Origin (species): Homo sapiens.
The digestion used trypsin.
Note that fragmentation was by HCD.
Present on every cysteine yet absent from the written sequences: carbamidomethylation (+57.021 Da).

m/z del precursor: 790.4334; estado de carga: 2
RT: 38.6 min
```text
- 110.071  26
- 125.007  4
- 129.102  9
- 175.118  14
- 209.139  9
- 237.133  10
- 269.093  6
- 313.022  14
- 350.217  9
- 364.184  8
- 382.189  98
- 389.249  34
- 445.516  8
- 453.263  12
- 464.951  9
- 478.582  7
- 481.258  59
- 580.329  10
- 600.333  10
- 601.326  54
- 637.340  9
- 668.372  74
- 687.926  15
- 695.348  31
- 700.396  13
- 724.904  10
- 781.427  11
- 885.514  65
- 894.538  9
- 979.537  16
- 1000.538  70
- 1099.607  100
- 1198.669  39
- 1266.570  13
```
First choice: MLHVVDGKVPDTLR - 99%
Modified residues: none
Elemental formula: C69H118N20O20S
Calculated mass: 1578.8552 Da
Intensity explained: 87%
Bond coverage: 10 of 13
Labelled peaks: 110.07: imm H, 175.12: y1, 209.14: int(HV-28), 237.13: int(HV), 350.22: int(LHV), 364.18: b3-18, 382.19: b3, 389.25: y3, 453.26: a4, 481.26: b4, 580.33: b5, 601.33: y5, 668.37: y12^2, 695.35: b6, 700.40: y6, 724.90: y13^2, 781.43: p-18^2, 885.51: y8, 979.54: b9, 1000.54: y9, 1099.61: y10, 1198.67: y11